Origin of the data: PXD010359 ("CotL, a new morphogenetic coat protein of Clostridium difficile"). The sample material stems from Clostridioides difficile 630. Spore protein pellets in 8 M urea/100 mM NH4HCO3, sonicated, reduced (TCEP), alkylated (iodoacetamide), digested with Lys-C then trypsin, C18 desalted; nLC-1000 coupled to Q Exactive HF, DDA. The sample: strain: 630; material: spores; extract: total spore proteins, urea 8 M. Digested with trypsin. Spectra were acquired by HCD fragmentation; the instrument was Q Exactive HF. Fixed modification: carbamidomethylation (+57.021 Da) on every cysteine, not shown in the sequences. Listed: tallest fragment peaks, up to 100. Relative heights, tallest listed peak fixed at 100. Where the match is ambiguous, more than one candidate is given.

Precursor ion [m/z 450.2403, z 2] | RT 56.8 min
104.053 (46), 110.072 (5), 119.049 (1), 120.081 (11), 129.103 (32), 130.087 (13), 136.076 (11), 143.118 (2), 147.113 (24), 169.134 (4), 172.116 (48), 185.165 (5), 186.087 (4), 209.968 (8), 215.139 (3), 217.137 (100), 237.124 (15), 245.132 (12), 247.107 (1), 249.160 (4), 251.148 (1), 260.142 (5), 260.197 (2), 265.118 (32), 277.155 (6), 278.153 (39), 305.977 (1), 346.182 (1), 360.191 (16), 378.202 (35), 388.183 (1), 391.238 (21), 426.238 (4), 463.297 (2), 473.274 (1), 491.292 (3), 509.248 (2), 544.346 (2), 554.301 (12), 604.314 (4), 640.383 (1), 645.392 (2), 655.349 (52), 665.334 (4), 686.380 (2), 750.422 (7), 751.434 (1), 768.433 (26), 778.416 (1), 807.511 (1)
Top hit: MLTYLMK
Certainty: confident
Close rivals: none in contention
Elemental formula: C41H70N8O10S2
Calculated monoisotopic mass: 898.4656 Da
Matched intensity: 82%
Bond coverage: 6 of 6
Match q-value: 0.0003
From protein: Uncharacterized protein (CD630_14630, Q18BY4)
Species: Clostridioides difficile
Observed mass: 898.466 Da
Stretches of unproven order: none
Fragment annotation: 217.137 a2 | 655.349 y5 | 104.053 M immonium | 278.153 y2 | 378.202 internal LTY | 129.103 y1-18 | 265.118 internal TY | 768.433 y6 | 147.113 y1 | 391.238 y3 | 360.191 internal LTY-18 | 237.124 internal TY-28 | 130.087 y1-17 | 554.301 y4 | 245.132 b2 | 136.076 Y immonium | 750.422 y6-18 | 277.155 internal YL | 260.142 y2-18 | 604.314 b5-18 | 249.160 internal YL-28 | 215.139 internal LT | 509.248 b4 | 247.107 internal TY-18 | 346.182 b3